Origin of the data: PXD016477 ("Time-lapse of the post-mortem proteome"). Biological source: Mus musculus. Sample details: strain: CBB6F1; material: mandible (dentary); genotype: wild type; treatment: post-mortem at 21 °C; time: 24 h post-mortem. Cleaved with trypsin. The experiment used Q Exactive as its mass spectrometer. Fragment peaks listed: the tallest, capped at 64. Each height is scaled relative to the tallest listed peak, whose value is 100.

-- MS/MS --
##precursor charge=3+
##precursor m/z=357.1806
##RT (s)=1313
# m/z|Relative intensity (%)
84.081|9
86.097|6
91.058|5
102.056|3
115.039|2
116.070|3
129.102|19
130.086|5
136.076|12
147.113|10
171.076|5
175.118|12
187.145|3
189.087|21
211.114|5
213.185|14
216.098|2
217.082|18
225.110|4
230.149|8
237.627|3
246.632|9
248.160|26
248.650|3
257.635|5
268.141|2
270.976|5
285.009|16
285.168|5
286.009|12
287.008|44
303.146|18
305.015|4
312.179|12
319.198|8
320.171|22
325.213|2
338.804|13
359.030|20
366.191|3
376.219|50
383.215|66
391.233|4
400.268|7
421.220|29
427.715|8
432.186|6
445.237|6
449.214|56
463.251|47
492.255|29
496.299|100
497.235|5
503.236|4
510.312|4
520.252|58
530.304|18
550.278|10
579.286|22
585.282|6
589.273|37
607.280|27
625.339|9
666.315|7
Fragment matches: imm. K-NH3 (84.081); imm. E (102.056); y2-NH3^2 (116.070); y1-H2O (129.102); y1-NH3 (130.086); imm. Y (136.076); y1 (147.113); internal SGA (216.098); b3^2 (225.110); y2-H2O (230.149); y2 (248.160); b2-NH3 (303.146); y3 (319.198); b2 (320.171); y4 (376.219); a3 (421.220); b3-NH3 (432.186); y5-H2O (445.237); b3 (449.214); y5 (463.251); a4 (492.255); b4 (520.252); y6 (550.278); a5 (579.286); b5-H2O (589.273); b5 (607.280)
Sequences that fit:
- YREASSGATK - very high
Elemental formula: C44H72N14O17; Theoretical neutral mass: 1068.5200 Da; Precursor mass error: -0.0 ppm; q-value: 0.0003; Protein match: Collagen alpha-1(VI) chain (Col6a1, Q04857); Protein positions: 924-933